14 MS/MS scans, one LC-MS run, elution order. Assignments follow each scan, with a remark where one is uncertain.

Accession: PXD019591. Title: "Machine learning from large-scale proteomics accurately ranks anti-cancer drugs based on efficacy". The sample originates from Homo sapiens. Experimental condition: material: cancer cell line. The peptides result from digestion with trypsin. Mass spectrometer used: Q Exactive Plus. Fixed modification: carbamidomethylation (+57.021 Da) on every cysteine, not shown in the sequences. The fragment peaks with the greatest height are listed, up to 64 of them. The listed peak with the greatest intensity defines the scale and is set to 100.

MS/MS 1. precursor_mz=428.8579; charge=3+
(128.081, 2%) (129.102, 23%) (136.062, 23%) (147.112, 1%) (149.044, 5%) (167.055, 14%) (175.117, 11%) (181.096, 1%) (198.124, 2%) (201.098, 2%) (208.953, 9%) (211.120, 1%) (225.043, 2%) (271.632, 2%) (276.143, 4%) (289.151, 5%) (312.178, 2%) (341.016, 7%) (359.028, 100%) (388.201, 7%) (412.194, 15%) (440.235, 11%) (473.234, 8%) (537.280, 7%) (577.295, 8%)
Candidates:
- ARS(ph)DPTHQHR - almost certain
Formula: C48H78N21O19P
Calculated mass: 1283.5520 Da
Error: -0.1 ppm
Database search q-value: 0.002
From protein: Dual specificity tyrosine-phosphorylation-regulated kinase 1A (DYRK1A, Q13627)
Precursor neutral mass: 1283.552 Da
Stretches of unproven order: A1-D4, P5-T6
Assignments: 175.117 is y1, 211.120 is b2-NH3, 289.151 is y4 2+, 312.178 is y2, 388.201 is y6 2+, 412.194 is b4-H3PO4, 440.235 is y3, 577.295 is y4

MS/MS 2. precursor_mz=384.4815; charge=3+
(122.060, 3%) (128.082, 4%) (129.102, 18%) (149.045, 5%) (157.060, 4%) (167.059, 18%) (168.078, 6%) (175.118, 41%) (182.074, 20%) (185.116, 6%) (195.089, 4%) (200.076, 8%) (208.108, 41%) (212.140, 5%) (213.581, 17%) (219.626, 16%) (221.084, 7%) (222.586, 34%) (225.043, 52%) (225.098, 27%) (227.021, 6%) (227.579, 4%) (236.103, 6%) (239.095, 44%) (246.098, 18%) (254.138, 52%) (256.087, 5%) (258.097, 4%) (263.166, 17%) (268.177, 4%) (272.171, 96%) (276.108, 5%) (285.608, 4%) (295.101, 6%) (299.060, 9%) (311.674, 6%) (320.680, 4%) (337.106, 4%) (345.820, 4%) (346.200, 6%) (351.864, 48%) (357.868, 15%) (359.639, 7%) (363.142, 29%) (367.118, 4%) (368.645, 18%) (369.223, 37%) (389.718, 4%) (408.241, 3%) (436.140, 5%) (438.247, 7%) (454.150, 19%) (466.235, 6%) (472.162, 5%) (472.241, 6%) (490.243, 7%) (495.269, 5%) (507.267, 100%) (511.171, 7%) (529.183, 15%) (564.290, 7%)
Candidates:
- HSCSGSS(ph)PPR - highly likely
Formula: C41H67N16O19PS
Calculated mass: 1150.4227 Da
Error: -0.0 ppm
From protein: Serine/arginine repetitive matrix protein 2 (SRRM2, Q9UQ35)
Precursor neutral mass: 1150.423 Da
Stretches of unproven order: H1-S2, C3-S4, S6-S7
Assignments: 175.118 is y1, 185.116 is y3 2+, 219.626 is y4-H3PO4 2+, 225.098 is b2, 227.579 is b4-H2O 2+, 256.087 is b5-H2O 2+, 272.171 is y2, 367.118 is b3-H2O, 369.223 is y3, 438.247 is y4-H3PO4, 454.150 is b4-H2O, 472.162 is b4, 511.171 is b5-H2O, 529.183 is b5

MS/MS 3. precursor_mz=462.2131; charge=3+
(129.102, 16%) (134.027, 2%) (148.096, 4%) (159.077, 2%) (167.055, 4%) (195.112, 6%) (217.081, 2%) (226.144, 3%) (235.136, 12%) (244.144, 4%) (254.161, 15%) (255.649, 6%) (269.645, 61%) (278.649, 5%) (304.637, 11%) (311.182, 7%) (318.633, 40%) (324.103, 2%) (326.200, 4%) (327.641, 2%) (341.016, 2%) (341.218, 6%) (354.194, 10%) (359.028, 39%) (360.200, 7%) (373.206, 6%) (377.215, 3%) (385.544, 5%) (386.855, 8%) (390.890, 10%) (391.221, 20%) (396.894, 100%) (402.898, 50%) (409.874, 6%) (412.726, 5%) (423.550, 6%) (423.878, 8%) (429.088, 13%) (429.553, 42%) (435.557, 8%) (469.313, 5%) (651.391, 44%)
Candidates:
- SRS(ph)RS(ph)PGRPPK - about even
- S(ph)RSRS(ph)PGRPPK - less likely
These differ only in where the modification sits.
From protein: Delta(14)-sterol reductase LBR (LBR, Q14739)
Precursor neutral mass: 1383.617 Da
Assignments (best match): 129.102 is y1-H2O, 235.136 is b4-H3PO4 2+, 244.144 is b2, 311.182 is int PGR, 318.633 is b5-H3PO4 2+, 326.200 is y6 2+, 341.218 is y3, 429.553 is precursor-H3PO4 3+, 651.391 is y6

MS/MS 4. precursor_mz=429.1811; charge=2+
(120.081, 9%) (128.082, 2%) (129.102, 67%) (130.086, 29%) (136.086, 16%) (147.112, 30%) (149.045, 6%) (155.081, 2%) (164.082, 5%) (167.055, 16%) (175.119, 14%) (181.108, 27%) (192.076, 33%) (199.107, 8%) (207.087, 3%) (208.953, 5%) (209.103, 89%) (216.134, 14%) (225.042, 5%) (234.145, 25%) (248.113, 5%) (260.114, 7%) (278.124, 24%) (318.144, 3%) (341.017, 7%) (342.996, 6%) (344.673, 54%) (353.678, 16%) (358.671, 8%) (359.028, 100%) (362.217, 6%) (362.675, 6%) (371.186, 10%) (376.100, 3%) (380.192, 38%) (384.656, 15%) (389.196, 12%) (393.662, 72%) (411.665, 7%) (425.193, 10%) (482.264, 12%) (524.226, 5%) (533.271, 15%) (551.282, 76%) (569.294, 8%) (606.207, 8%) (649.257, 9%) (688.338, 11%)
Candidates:
- AHS(ph)FTSK - almost certain
Formula: C34H53N10O14P
Calculated mass: 856.3480 Da
Error: -0.5 ppm
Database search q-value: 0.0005
From protein: SH3 domain-binding protein 2 (SH3BP2, P78314)
Precursor neutral mass: 856.348 Da
Stretches of unproven order: F4-T5
Assignments: 120.081 is immonium F, 129.102 is y1-H2O, 130.086 is y1-NH3, 147.112 is y1, 181.108 is a2, 209.103 is b2, 216.134 is y2-H2O, 234.145 is y2, 278.124 is b3-H3PO4, 344.673 is y6-H3PO4 2+, 376.100 is b3, 380.192 is precursor-H3PO4 2+, 384.656 is y6-H2O 2+, 393.662 is y6 2+, 425.193 is b4-H3PO4, 482.264 is y4, 551.282 is y5-H3PO4, 606.207 is b5-H2O, 649.257 is y5, 688.338 is y6-H3PO4

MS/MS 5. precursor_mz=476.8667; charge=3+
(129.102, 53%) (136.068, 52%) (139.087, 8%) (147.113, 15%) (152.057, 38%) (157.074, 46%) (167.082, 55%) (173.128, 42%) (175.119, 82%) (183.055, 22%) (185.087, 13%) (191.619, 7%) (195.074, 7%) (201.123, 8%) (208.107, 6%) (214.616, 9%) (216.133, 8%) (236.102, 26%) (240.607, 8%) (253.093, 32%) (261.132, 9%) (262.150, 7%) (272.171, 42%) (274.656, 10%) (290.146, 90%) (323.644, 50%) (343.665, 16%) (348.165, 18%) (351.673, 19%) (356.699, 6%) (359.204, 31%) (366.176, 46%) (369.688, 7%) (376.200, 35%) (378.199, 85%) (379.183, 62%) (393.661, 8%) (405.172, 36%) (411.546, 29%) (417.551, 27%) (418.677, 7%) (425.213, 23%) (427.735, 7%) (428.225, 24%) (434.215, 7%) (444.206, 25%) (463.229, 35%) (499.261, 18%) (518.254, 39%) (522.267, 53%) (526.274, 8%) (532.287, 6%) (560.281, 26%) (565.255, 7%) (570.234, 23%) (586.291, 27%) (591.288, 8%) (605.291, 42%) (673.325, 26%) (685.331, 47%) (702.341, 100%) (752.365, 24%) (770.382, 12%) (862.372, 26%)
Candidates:
- SS(ph)PSKCPSLDDR - more likely than not
- SSPS(ph)KCPSLDDR - less likely
- S(ph)SPSKCPSLDDR - less likely
These differ only in where the modification sits.
From protein: Breast cancer type 1 susceptibility protein (BRCA1, P38398)
Precursor neutral mass: 1427.578 Da
Assignments (best match): 175.119 is y1, 290.146 is y2, 351.673 is y6 2+, 405.172 is y3, 444.206 is precursor-H3PO4 3+, 518.254 is y4, 570.234 is b10 2+, 605.291 is y5, 702.341 is y6, 862.372 is y7

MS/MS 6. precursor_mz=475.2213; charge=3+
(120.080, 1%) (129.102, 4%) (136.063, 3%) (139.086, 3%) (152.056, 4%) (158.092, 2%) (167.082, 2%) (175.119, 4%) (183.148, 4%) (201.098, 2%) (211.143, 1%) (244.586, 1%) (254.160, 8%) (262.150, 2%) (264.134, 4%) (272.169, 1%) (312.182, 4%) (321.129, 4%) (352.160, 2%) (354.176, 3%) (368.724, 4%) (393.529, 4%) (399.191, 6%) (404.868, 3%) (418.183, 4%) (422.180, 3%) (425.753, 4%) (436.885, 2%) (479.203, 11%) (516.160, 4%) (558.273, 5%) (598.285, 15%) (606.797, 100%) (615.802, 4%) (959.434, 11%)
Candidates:
- IPRPSVS(ph)QGCSR - more likely than not
- IPRPS(ph)VSQGCSR - less likely
These differ only in where the modification sits.
From protein: CLIP-associating protein 2 (CLASP2, O75122)
Precursor neutral mass: 1422.642 Da
Assignments (best match): 158.092 is y1-NH3, 175.119 is y1, 183.148 is a2, 211.143 is b2, 254.160 is int PR, 262.150 is y2, 422.180 is y3, 479.203 is y4, 558.273 is y10-H3PO4 2+, 606.797 is y11-H3PO4 2+, 959.434 is y9-H3PO4

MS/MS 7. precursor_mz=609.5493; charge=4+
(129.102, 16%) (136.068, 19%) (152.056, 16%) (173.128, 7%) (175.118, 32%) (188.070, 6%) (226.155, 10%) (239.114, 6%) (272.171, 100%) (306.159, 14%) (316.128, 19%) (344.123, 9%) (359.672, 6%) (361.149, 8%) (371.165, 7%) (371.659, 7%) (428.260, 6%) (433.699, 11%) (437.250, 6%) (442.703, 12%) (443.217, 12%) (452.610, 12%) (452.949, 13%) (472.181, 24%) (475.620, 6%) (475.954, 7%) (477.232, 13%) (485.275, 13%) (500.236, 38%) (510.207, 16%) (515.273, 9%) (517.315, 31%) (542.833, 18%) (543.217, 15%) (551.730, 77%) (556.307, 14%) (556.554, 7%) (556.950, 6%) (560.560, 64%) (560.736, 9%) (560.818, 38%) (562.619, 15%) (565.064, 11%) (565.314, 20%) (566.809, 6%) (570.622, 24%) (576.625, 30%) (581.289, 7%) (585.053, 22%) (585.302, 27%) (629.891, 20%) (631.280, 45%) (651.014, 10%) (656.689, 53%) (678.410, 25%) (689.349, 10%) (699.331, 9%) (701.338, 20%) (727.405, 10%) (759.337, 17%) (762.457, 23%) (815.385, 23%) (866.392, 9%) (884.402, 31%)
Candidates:
- RVGMADANS(ph)PPKPLSKPRT(ph)PR - more likely than not
- RVGMADANS(ph)PPKPLS(ph)KPRTPR - less likely
These differ only in where the modification sits.
From protein: DNA (cytosine-5)-methyltransferase 1 (DNMT1, P26358)
Precursor neutral mass: 2434.168 Da
Assignments (best match): 175.118 is y1, 272.171 is y2, 442.703 is b9-H3PO4 2+, 485.275 is y12 3+, 515.273 is b5, 517.315 is y9-H3PO4 2+, 585.053 is precursor-H3PO4 4+, 585.302 is precursor-H3PO4 4+ M+1, 629.891 is y11-H3PO4 2+, 678.410 is y12-H3PO4 2+, 701.338 is b7, 727.405 is y12 2+, 815.385 is b8, 884.402 is b9-H3PO4

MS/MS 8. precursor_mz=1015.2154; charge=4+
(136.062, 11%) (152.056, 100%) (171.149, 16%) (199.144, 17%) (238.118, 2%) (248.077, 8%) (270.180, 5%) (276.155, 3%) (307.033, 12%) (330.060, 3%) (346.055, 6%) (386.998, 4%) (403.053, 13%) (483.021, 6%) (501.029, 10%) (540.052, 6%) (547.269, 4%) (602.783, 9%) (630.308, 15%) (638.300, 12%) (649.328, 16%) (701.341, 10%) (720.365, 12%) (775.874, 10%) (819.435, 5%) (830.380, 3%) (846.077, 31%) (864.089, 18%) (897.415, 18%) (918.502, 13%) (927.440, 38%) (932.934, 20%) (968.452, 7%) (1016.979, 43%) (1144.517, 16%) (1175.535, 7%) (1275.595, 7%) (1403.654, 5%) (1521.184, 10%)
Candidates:
- VVAPVESHVPESNQAQGES(ph)PAANEGTTVQHPEAPQEEK - more likely than not
- VVAPVESHVPES(ph)NQAQGESPAANEGTTVQHPEAPQEEK - less likely
These differ only in where the modification sits.
From protein: Msx2-interacting protein (SPEN, Q96T58)
Precursor neutral mass: 4056.832 Da
Assignments (best match): 171.149 is a2, 199.144 is b2, 270.180 is b3, 276.155 is y2, 630.308 is y5, 649.328 is int PVESHV, 701.341 is y6, 775.874 is y14 2+, 819.435 is b8, 830.380 is y7, 897.415 is y16 2+, 918.502 is b9, 927.440 is y8, 932.934 is y17 2+, 968.452 is y18 2+, 1016.979 is y19 2+, 1144.517 is y22-H3PO4 2+, 1175.535 is y10-NH3

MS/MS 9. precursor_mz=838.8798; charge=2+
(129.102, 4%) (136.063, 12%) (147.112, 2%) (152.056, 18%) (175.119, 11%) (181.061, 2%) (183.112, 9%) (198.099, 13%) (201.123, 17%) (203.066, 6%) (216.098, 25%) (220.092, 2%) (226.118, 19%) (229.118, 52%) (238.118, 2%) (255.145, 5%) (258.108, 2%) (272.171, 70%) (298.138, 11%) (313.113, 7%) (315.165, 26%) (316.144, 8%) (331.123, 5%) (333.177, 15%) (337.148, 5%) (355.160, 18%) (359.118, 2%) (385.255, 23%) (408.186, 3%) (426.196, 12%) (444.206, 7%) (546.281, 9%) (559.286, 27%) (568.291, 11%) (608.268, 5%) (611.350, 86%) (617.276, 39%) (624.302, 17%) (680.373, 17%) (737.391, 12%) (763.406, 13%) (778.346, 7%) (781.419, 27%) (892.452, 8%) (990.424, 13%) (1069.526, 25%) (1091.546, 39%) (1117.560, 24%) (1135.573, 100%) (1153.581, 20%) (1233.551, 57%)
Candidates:
- LDSQPQETS(ph)PELPR - almost certain
Formula: C67H110N19O29P
Calculated mass: 1675.7454 Da
Error: -0.2 ppm
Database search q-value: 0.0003
From protein: TRAF-type zinc finger domain-containing protein 1 (TRAFD1, O14545)
Precursor neutral mass: 1675.745 Da
Stretches of unproven order: L1-D2, S3-Q4, P5-T8, P10-E11
Assignments: 175.119 is y1, 201.123 is a2, 203.066 is int DS, 216.098 is int SQ, 226.118 is int QP, 229.118 is b2, 255.145 is y2-NH3, 258.108 is int QE, 272.171 is y2, 298.138 is b3-H2O, 313.113 is int DSQ-H2O, 331.123 is int DSQ, 337.148 is int PQE-H2O, 355.160 is int PQE, 385.255 is y3, 426.196 is b4-H2O, 444.206 is b4, 568.291 is y10-H3PO4 2+, 608.268 is y10-H2O 2+, 611.350 is y5, 617.276 is y10 2+, 680.373 is y6-H3PO4, 778.346 is y6, 781.419 is y7-H3PO4, 990.424 is y8-H2O, 1135.573 is y10-H3PO4, 1233.551 is y10

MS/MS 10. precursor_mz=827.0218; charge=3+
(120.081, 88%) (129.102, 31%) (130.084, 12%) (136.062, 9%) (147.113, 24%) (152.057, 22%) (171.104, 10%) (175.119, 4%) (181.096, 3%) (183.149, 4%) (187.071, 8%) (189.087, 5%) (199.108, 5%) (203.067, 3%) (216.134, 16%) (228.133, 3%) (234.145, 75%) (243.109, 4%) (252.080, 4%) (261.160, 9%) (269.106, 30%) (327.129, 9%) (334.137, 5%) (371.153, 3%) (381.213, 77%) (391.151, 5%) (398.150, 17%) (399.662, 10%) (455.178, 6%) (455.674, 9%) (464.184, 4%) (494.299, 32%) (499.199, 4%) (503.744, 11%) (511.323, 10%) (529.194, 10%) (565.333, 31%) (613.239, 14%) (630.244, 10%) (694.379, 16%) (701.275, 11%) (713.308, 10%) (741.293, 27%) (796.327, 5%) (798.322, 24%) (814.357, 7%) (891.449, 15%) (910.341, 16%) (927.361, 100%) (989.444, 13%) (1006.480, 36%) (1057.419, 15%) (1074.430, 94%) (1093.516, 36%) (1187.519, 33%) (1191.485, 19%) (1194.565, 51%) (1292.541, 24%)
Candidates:
- MHETNQGEFITSDS(ph)QEALFSK - almost certain
Formula: C102H156N27O41PS
Calculated mass: 2478.0410 Da
Error: +1.0 ppm
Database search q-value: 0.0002
From protein: Deubiquitinase MYSM1 (MYSM1, Q5VVJ2)
Precursor neutral mass: 2478.044 Da
Stretches of unproven order: M1-H2, S12-D13, S14-Q15
Assignments: 120.081 is immonium F, 129.102 is y1-H2O, 130.084 is y1-NH3, 147.113 is y1, 187.071 is int GE, 189.087 is int TS, 203.067 is int SD, 216.134 is y2-H2O, 234.145 is y2, 243.109 is int NQ, 261.160 is int FI, 269.106 is b2, 334.137 is int GEF, 371.153 is b6 2+, 381.213 is y3, 391.151 is b7-NH3 2+, 398.150 is b3, 399.662 is b7 2+, 455.178 is b8-H2O 2+, 455.674 is b8-NH3 2+, 464.184 is b8 2+, 494.299 is y4, 499.199 is b4, 503.744 is y9-H3PO4 2+, 565.333 is y5, 613.239 is b5, 694.379 is y6, 713.308 is a6, 741.293 is b6, 798.322 is b7, 891.449 is y8-H3PO4, 910.341 is b8-NH3, 927.361 is b8, 989.444 is y8, 1006.480 is y9-H3PO4, 1057.419 is b9-NH3, 1074.430 is b9, 1093.516 is y10-H3PO4, 1187.519 is b10, 1191.485 is y10, 1194.565 is y11-H3PO4, 1292.541 is y11

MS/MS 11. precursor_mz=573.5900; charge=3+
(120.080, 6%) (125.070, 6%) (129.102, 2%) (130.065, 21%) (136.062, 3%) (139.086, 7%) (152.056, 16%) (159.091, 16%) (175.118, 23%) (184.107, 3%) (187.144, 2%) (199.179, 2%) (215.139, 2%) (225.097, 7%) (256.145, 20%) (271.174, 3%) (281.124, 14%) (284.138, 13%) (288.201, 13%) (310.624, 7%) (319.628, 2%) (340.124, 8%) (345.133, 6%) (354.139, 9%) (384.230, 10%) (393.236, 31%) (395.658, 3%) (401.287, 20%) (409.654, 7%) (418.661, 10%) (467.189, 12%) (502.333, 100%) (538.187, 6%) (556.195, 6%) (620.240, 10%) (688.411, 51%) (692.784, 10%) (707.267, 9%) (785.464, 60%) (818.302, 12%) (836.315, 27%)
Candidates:
- S(ph)PNSHDSEPWTLLR - highly likely
Formula: C71H108N21O27P
Calculated mass: 1717.7461 Da
Error: +1.2 ppm
From protein: Calmodulin-regulated spectrin-associated protein 1 (CAMSAP1, Q5T5Y3)
Precursor neutral mass: 1717.748 Da
Stretches of unproven order: S1-E8
Assignments: 159.091 is immonium W, 175.118 is y1, 187.144 is int TL-CO, 215.139 is int TL, 225.097 is int SH, 256.145 is int PW-CO, 271.174 is y2-NH3, 281.124 is b3-H3PO4, 284.138 is int PW, 288.201 is y2, 310.624 is b6-H3PO4 2+, 340.124 is int SHD, 354.139 is b7-H3PO4 2+, 384.230 is y6-H2O 2+, 393.236 is y6 2+, 401.287 is y3, 418.661 is b8-H3PO4 2+, 467.189 is b9-H3PO4 2+, 502.333 is y4, 620.240 is b6-H3PO4, 688.411 is y5, 707.267 is b7-H3PO4, 785.464 is y6, 836.315 is b8-H3PO4

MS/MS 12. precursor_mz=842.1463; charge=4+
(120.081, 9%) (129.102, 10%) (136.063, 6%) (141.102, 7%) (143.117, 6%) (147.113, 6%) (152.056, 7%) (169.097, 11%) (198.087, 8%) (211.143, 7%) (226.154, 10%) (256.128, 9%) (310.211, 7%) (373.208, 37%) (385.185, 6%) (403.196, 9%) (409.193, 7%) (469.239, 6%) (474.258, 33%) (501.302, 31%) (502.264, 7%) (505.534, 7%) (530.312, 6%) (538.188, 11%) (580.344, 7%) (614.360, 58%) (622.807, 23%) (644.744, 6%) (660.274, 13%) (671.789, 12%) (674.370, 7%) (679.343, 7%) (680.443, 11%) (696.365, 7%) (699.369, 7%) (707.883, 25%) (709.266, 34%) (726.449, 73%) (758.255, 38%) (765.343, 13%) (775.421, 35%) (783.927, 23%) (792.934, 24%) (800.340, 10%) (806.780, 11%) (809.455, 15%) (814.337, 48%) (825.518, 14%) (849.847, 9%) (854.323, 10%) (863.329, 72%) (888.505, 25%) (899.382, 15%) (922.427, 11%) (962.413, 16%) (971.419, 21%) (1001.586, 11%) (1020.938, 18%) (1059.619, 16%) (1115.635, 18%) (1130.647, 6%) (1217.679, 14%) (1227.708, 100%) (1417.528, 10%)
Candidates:
- RHDS(ph)SGSGHS(ph)AFEPLVASGVPASFVPKPGSLK - less likely
- RHDSS(ph)GSGHS(ph)AFEPLVASGVPASFVPKPGSLK - less likely
- RHDS(ph)S(ph)GSGHSAFEPLVASGVPASFVPKPGSLK - less likely
- RHDS(ph)SGS(ph)GHSAFEPLVASGVPASFVPKPGSLK - less likely
These differ only in where the modification sits.
Precursor neutral mass: 3364.556 Da
Assignments (best match): 120.081 is immonium F, 129.102 is y1-H2O, 141.102 is int PA-CO, 147.113 is y1, 169.097 is int PA, 211.143 is int PL, 226.154 is int PK, 256.128 is int PAS, 310.211 is int PLV, 403.196 is int PASF, 409.193 is b3, 501.302 is y5, 502.264 is int PASFV, 530.312 is y10 2+, 538.188 is b14 3+, 580.344 is int PKPGSL, 614.360 is y12 2+, 644.744 is b12-H3PO4 2+, 709.266 is b13-H3PO4 2+, 726.449 is y7, 758.255 is b13 2+, 806.780 is b14 2+, 814.337 is b15-H3PO4 2+, 825.518 is y8, 854.323 is b15-H2O 2+, 863.329 is b15 2+, 899.382 is b17-H3PO4 2+, 971.419 is b19-H3PO4 2+, 1059.619 is y10, 1130.647 is y11, 1227.708 is y12, 1417.528 is b13-H3PO4

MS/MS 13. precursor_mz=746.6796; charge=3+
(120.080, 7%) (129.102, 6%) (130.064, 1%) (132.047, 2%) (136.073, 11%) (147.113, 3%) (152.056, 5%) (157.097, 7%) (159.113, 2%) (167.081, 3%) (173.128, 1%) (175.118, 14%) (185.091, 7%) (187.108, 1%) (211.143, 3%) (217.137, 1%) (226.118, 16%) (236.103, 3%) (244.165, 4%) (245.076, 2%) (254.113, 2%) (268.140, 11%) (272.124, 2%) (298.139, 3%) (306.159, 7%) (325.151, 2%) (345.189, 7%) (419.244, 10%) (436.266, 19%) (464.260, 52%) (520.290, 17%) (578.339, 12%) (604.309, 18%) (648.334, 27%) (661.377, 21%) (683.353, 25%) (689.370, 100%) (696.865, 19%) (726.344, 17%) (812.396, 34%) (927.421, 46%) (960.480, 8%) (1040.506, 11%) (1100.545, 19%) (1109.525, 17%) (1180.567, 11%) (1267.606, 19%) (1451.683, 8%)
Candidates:
- (pyro)-QRPVPQPSSAS(ph)LDEYTLMR - highly likely
Formula: C93H149N26O34PS
Calculated mass: 2237.0188 Da
Error: -0.8 ppm
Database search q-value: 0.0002
From protein: Insulin receptor substrate 2 (IRS2, Q9Y4H2)
Precursor neutral mass: 2237.017 Da
Stretches of unproven order: Q1-R2, P3-V4, P5-Q6, P7-S9, A10-S11
Assignments: 136.073 is immonium Y, 157.097 is int PS-CO, 167.081 is int PS-H2O, 175.118 is y1, 185.091 is int PS, 226.118 is int PQ, 245.076 is int DE, 254.113 is int PSS-H2O, 268.140 is b2, 272.124 is int PSS, 306.159 is y2, 345.189 is b6 2+, 419.244 is y3, 436.266 is a4, 464.260 is b4, 520.290 is y4, 661.377 is a6, 683.353 is y5, 689.370 is b6, 726.344 is y13-H3PO4 2+, 812.396 is y6, 927.421 is y7, 960.480 is b9, 1040.506 is y8, 1100.545 is b11-H3PO4, 1109.525 is y9-H3PO4, 1180.567 is y10-H3PO4, 1267.606 is y11-H3PO4, 1451.683 is y13-H3PO4

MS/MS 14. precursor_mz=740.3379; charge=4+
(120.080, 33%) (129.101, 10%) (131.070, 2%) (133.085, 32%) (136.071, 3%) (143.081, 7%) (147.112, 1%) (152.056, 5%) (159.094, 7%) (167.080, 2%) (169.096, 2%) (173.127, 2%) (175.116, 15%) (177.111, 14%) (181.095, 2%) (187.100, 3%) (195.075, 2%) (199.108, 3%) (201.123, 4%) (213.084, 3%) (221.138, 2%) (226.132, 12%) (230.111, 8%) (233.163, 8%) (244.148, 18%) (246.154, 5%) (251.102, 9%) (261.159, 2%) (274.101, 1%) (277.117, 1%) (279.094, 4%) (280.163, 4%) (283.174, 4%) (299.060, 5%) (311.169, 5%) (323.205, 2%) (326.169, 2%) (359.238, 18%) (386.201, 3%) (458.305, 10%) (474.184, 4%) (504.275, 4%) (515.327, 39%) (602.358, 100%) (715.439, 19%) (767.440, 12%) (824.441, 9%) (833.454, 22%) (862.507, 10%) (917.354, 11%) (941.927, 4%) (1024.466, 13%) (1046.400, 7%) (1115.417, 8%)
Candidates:
- DKDDQEWES(ph)PS(ph)PPKPTVFISGVIAR - more likely than not
- DKDDQEWES(ph)PSPPKPT(ph)VFISGVIAR - less likely
- DKDDQEWESPS(ph)PPKPT(ph)VFISGVIAR - less likely
These differ only in where the modification sits.
From protein: Death-associated protein 1 (DAP, P51397)
Precursor neutral mass: 2957.322 Da
Assignments (best match): 120.080 is immonium F, 173.127 is int TV-CO, 175.116 is y1, 181.095 is int PT-H2O, 199.108 is int PT, 201.123 is int TV, 233.163 is int FI-CO, 246.154 is y2, 261.159 is int FI, 323.205 is int PPK, 359.238 is y3, 458.305 is y4, 474.184 is b4, 515.327 is y5, 602.358 is y6, 715.439 is y7, 862.507 is y8, 917.354 is b7, 1046.400 is b8, 1115.417 is b9-H3PO4